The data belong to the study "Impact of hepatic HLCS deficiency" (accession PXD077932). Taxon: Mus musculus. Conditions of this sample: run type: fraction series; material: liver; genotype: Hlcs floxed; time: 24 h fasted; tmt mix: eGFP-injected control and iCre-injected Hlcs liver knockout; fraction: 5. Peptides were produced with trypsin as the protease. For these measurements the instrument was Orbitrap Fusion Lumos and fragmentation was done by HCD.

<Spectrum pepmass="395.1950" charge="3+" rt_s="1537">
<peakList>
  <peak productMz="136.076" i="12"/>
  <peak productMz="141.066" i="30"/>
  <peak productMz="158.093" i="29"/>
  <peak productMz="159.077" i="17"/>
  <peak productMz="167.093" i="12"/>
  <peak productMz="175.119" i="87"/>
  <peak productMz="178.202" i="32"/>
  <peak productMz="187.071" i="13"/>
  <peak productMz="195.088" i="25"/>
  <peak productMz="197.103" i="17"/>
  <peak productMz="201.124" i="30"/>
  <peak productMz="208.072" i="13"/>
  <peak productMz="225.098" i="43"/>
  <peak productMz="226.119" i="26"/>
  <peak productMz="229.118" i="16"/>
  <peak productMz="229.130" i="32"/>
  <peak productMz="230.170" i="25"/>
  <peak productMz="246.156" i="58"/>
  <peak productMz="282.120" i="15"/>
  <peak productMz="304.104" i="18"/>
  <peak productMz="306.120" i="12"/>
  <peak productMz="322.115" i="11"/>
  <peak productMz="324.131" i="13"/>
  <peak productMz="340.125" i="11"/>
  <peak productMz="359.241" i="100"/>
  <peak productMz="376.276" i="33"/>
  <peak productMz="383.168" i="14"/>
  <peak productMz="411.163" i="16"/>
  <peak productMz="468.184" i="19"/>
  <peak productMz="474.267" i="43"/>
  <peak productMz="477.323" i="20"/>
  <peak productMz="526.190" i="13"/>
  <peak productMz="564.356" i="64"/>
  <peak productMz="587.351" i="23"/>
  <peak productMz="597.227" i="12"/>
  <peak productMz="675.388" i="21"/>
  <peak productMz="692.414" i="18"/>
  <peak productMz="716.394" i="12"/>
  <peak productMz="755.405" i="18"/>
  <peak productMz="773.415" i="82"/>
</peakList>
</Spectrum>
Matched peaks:
- 175.119: y1 +R
- 246.156: y2 +A
- 359.241: y3 +L
- 474.267: y4 +D
- 587.351: y5 +L
- 716.394: y6 +E
- 773.415: y7 +G
- 187.071: b2 +AD
- 411.163: b4 +SH
- 468.184: b5 +G
- 597.227: b6 +E
- 158.093: y1-NH3
- 229.130: y2-NH3
- 755.405: y7-H2O
- 159.077: a2
- 383.168: a4
- 167.093: HG-CO internal
- 195.088: HG internal
- 197.103: SH-CO internal
- 201.124: LD-CO internal
- 225.098: SH internal
- 229.118: LD internal
- 282.120: SHG internal
- 306.120: HGE-H2O internal
- 322.115: DSH-H2O internal
- 324.131: HGE internal
- 340.125: DSH internal
Peptide: ADSHGELDLAR - 0.98
Mods: none
Formula: C48H78N16O19
Calculated monoisotopic mass: 1182.5629 Da
Mass error: +0.2 ppm
Share of listed intensity explained: 71%
Bond coverage: 8 of 10
Precursor neutral mass: 1182.563 Da